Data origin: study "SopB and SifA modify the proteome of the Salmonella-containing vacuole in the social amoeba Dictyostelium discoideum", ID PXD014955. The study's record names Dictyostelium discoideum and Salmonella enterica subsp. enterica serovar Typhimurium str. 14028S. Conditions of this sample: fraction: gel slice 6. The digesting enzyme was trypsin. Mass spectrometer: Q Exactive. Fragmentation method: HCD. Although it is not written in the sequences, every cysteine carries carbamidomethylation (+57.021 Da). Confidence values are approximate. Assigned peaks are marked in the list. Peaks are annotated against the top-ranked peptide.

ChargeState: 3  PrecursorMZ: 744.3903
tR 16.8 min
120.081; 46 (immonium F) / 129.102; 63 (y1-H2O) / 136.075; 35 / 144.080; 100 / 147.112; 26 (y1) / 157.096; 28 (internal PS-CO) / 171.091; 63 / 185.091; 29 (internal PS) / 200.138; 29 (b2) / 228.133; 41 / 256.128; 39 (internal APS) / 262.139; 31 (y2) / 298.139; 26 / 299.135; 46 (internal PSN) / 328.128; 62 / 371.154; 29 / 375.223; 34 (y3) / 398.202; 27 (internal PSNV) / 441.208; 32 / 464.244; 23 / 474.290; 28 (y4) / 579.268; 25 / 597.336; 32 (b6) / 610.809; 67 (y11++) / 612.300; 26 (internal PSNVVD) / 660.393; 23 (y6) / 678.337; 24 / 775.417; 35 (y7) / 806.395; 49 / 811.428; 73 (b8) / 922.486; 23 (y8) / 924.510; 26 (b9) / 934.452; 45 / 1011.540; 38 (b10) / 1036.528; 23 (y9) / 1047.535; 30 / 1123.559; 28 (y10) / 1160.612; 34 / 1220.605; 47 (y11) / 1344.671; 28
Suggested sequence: KAPSNVVDLSPSNFDSVVLDK
Reliability: confident, 99%
Precursor error: +0.4 ppm
Share of listed intensity explained: 57%
Backbone bonds with an ion: 14 of 20
Species: Dictyostelium discoideum
Order taken from the database: K1-A2, P3-V6, V7-D8, S16-V17